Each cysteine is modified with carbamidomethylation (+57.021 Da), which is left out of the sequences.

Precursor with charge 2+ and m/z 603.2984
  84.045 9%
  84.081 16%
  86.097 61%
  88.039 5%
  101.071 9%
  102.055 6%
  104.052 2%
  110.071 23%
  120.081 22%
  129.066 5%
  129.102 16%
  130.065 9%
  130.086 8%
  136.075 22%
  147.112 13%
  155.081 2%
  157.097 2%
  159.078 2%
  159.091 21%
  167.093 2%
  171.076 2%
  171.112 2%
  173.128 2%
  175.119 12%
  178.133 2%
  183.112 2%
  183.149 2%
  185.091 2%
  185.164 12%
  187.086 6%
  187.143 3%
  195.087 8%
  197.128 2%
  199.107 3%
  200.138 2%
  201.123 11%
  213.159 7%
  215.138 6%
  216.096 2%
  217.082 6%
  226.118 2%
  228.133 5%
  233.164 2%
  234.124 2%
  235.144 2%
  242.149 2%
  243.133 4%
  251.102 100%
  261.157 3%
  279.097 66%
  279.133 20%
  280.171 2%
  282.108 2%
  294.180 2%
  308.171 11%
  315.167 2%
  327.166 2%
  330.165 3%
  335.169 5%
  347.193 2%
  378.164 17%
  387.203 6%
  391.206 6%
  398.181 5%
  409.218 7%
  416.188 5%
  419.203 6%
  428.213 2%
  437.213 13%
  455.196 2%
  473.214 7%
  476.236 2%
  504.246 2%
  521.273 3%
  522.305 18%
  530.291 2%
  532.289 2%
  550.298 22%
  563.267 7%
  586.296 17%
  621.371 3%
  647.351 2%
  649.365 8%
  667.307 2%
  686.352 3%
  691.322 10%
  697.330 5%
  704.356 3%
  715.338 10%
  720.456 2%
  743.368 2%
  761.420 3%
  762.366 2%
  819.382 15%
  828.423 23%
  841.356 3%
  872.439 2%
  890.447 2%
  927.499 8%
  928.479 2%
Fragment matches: 279.133 [y2 +PY]; 416.188 [y3 +H]; 473.214 [y4 +G]; 586.296 [y5 +L]; 715.338 [y6 +E]; 828.423 [y7 +L]; 279.097 [b2 +DY]; 378.164 [b3 +V]; 398.181 [y3-H2O]; 697.330 [y6-H2O]; 88.039 [a1]; 251.102 [a2]; 167.093 [internal-GH-CO]; 171.112 [internal-LG]; 185.164 [internal-VL-CO]; 195.087 [internal-GH]; 213.159 [internal-VL]; 215.138 [internal-LE-CO]; 243.133 [internal-LE]; 308.171 [internal-LGH]; 437.213 [internal-ELGH]; 84.045 [immonium E-H2O]; 86.097 [immonium L/I]; 102.055 [immonium E]; 110.071 [immonium H]; 136.075 [immonium Y]
Matches: {"DYVLELGHPY": 0.99}
Elemental formula: C57H80N12O17
Precursor error: +4.8 ppm
Share of listed intensity explained: 55%
Cleavages seen: 7 of 9
Protein: THO complex subunit 5 homolog (Thoc5, Q8BKT7)
Species: Mus musculus
Termini: one end was not made by the enzyme
Order not fixed by the main ion series: D1-Y2, P9-Y10

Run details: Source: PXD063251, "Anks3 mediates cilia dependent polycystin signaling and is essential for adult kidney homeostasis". The sample was taken from Mus musculus. Protease for the digest: trypsin. Instrument = Q Exactive Plus.